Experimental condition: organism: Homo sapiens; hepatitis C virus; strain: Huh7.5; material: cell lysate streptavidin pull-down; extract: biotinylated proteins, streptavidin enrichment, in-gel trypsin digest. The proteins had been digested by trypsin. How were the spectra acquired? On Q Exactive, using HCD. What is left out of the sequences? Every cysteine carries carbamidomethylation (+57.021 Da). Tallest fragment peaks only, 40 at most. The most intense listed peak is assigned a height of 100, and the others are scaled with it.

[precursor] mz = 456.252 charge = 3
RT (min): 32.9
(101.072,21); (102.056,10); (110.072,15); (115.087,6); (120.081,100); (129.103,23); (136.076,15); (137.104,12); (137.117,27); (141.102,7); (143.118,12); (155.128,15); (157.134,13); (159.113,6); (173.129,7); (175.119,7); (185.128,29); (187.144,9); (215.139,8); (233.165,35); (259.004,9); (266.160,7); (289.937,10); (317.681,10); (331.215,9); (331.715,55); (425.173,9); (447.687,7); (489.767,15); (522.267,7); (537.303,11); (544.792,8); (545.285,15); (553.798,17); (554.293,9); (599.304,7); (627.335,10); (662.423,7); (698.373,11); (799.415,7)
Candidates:
- LFQSNDPTLR(+10.01)R(+10.01) (99%)
Mods: a heavy SILAC label on R10 and a heavy SILAC label on R11 | Chemical formula: C46[13C]12H95N11[15N]8O18 | Theoretical neutral mass: 1365.7268 Da | Intensity explained: 53% | Measured neutral mass: 1365.734 Da | Residues whose order the peaks leave open: S4-D6, P7-R10
Peak assignments:
- 120.081: imm. F
- 331.715: y5 2+
- 233.165: a2
- 185.128: y1
- 101.072: imm. Q
- 553.798: y9 2+
- 489.767: y8 2+
- 545.285: y9-NH3 2+
- 627.335: y10 2+
- 187.144: internal-TL-CO
- 544.792: y9-H2O 2+
- 215.139: internal-TL
- 662.423: y5